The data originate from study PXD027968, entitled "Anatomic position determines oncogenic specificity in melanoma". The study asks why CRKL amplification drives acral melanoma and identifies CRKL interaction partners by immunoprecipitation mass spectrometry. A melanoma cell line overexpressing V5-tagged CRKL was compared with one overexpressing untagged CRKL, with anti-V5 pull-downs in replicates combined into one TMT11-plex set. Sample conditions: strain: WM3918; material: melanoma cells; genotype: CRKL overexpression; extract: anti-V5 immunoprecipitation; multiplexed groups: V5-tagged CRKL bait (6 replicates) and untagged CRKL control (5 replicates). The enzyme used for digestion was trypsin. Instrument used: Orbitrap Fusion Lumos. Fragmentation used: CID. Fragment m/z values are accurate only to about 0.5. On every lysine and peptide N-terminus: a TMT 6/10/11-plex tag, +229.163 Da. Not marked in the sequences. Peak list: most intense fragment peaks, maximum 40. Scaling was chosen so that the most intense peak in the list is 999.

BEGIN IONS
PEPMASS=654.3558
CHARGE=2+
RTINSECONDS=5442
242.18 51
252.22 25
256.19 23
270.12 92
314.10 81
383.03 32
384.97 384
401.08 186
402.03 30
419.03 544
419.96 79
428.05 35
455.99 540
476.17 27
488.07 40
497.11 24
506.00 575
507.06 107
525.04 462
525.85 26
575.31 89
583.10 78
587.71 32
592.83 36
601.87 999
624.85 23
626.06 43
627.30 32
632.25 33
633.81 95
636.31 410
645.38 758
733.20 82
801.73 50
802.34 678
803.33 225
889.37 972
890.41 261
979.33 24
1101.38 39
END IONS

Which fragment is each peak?
419.03 [y4+]; 506.00 [y5+ +S]; 733.20 [y8+ +GGL]; 979.33 [y10+ +FV]; 476.17 [b2+ +VF]; 575.31 [b3+ +V]; 632.25 [b4+ +G]; 802.34 [b6+ +GL]; 889.37 [b7+ +S]; 1101.38 [b9+ +PD]; 401.08 [y4-H2O+]; 488.07 [y5-H2O+]; 645.38 [precursor-H2O++]; 419.96 [y4+ iso1]; 507.06 [y5+ iso1]; 803.33 [b6+ iso1]; 890.41 [b7+ iso1]

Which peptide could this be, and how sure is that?
VFVGGLSPDTS, secure, 99%

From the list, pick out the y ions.
y4, y5, y8 and y10.